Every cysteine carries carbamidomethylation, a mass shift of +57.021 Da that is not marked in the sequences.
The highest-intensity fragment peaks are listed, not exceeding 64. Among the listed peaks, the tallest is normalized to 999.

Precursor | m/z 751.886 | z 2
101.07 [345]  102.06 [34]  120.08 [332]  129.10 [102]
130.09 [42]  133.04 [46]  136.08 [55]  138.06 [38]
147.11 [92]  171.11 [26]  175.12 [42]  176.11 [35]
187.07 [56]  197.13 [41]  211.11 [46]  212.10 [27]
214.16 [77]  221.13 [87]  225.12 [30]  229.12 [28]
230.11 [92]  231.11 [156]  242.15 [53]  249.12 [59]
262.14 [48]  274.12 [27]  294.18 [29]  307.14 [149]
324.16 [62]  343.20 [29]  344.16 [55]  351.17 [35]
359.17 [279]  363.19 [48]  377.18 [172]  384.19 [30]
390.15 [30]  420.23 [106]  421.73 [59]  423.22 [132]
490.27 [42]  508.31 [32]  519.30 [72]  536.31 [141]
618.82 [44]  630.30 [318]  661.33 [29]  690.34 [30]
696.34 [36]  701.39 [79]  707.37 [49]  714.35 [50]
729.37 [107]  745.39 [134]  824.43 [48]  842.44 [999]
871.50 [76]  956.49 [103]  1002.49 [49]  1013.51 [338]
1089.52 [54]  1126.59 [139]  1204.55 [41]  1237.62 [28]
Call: FTQIGNPPEVICK
Confidence in the match: 99%
Modifications: only the fixed ones
Bond coverage: 10 of 12
Cleavage: one end was not made by the enzyme
Stretches of unproven order: F1-T2, P8-E9
Ion assignments:
y_1 +K: 147.11
y_2 +C: 307.14
y_3 +I: 420.23
y_4 +V: 519.30
y_6 +PE: 745.39
y_7 +P: 842.44
y_7(2+): 421.73
y_8 +N: 956.49
y_9 +G: 1013.51
y_10 +I: 1126.59
b_2 +FT: 249.12
b_3 +Q: 377.18
b_4 +I: 490.27
b_6 +GN: 661.33
y_1-H2O: 129.10
y_1-NH3: 130.09
y_7-H2O: 824.43
y_11-NH3: 1237.62
y_11-H2O(2+): 618.82
b_2-H2O: 231.11
b_3-H2O: 359.17
a_2: 221.13
internal IG: 171.11
internal EV-H2O: 211.11
internal NP: 212.10
internal QI-CO: 214.16
internal EV: 229.12
internal TQ: 230.11
internal QI: 242.15
internal IC: 274.12
internal PPE: 324.16
internal TQI: 343.20
internal PPEV: 423.22
internal PPEVI: 536.31
internal PPEVIC: 696.34
Q immonium: 101.07
E immonium: 102.06
F immonium: 120.08
C(cam) immonium: 133.04

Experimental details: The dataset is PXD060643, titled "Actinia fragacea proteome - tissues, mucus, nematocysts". The material is from Actinia fragacea. Experimental condition: extract: SDT buffer protein extract, trypsin digest. The sample was digested using trypsin. Fragmentation by HCD; spectra measured on Q Exactive HF.